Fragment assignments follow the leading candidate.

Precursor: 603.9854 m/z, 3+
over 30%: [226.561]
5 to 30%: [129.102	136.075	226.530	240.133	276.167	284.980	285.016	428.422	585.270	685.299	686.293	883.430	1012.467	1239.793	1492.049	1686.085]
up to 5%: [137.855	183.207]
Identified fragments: 136.075: imm(Y), 240.133: b(3)-H2O, 276.167: y(2), 685.299: y(5), 883.430: y(7), 1012.467: y(8)
Peptide call: GTVLGEKIEVVYMDTR 90%
Modifications: none; Theoretical neutral mass: 1808.9342 Da; Explained intensity: 27%; Backbone bonds with an ion: 4 of 15; Protein: Amino acid/amide ABC transporter substrate-binding protein, HAAT family (SAMN02745226_01630, A0A1M7T6Y7); Protein positions: 54-69; Measured neutral mass: 1808.934 Da

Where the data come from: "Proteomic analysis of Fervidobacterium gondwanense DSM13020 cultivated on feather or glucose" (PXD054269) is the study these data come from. Species sampled: Fervidobacterium gondwanense DSM 13020. Sample conditions: strain: DSM 13020; genome: CP126501. Proteolysis: trypsin. Recorded on Orbitrap Exploris 480.